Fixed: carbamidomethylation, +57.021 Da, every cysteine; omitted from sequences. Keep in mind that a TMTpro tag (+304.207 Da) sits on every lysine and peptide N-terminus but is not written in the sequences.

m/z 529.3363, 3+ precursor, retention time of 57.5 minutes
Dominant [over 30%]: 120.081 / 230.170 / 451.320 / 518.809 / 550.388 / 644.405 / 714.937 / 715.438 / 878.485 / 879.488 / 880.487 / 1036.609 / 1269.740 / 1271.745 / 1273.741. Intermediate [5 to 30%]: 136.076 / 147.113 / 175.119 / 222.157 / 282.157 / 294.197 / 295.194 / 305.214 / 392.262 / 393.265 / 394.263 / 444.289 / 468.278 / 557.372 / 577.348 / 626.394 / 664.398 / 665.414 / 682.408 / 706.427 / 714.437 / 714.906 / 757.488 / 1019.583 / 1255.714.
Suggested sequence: RLSIFDVK (prob. 90%)
Elemental formula: C61[13C]14H126N14[15N]4O18
Bond coverage: 3 of 7
Species: Rattus norvegicus
Measured neutral mass: 1584.987 Da
Stretches of unproven order: R1-F5
Fragment ions: 120.081 -> immonium F, 305.214 -> intact tag, 451.320 -> y1, 518.809 -> b6 2+, 550.388 -> y2, 557.372 -> b2-NH3, 644.405 -> b3-NH3, 665.414 -> y3, 757.488 -> b4-NH3, 1019.583 -> b6-NH3, 1036.609 -> b6

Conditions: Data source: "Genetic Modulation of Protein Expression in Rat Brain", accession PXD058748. Species: Rattus norvegicus. Sample details: material: whole brain. Digestion: trypsin. Which instrument and fragmentation? Orbitrap Fusion and HCD.